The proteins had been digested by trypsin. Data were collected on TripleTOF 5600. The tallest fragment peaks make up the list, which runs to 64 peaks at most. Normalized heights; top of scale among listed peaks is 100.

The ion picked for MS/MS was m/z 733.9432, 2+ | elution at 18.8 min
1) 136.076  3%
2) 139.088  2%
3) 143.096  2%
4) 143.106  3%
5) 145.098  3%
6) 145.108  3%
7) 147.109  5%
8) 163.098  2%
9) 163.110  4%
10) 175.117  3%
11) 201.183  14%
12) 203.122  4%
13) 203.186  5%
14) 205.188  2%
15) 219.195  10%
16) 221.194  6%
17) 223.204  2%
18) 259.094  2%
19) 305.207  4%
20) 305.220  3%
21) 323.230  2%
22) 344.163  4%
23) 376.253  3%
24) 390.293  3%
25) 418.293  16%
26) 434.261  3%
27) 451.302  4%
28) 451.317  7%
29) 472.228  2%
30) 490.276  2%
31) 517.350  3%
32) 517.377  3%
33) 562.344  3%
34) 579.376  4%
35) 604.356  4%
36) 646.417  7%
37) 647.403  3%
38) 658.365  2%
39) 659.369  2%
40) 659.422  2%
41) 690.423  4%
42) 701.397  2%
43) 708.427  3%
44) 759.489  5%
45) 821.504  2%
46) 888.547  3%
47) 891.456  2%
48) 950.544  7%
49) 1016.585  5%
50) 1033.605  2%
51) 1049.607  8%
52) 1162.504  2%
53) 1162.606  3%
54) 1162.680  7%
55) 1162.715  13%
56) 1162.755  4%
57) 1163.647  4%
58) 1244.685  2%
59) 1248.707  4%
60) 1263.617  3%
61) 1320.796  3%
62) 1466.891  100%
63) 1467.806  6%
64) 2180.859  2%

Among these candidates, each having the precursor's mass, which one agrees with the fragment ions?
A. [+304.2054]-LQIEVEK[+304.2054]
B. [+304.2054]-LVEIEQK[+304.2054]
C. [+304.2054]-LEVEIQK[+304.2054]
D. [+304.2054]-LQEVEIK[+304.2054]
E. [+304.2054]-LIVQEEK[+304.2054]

[+304.2054]-LVEIEQK[+304.2054], choice B. The counts of b and y ions that match are 4 for A, 11 for B, 8 for C, 4 for D and 4 for E.

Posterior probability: 99%
Assigned peaks:
parent	1466.891
b1	418.293
y6	1049.607
b3	646.417
y5	950.544
y1	451.317
b6	1016.585
b4	759.489
y2	579.376
y3	708.427
y2-17	562.344
b5	888.547
y4	821.504